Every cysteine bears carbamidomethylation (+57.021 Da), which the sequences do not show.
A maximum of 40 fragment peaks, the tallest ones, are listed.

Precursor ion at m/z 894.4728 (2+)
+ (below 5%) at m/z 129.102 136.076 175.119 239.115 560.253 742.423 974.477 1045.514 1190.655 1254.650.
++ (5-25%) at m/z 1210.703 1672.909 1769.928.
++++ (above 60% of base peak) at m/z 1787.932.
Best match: DLYADLAQRPSAQAIR
Chance of being right: 90%
PTMs: none
Molecular formula: C77H126N24O25
Theoretical neutral mass: 1786.9326 Da
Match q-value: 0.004
Protein match: Tudor domain-containing protein (NEMVEDRAFT_v1g246510, A7SP53)
Residues: 566-581
Observed mass: 1786.931 Da
Order not fixed by the main ion series: L2-D5, L6-R9, P10-I15
Fragment annotation: 136.076 [immonium Y]; 175.119 [y1]; 742.423 [y7]; 1210.703 [y11]; 1672.909 [y15]; 1787.932 [precursor]

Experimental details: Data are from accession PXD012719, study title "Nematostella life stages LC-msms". Sample origin: Nematostella vectensis. Proteins were subjected to digestion with trypsin. Acquisition instrument: Q Exactive. These are deconvoluted peaks, so an ion of higher charge, the precursor included, can appear at its 1+ m/z.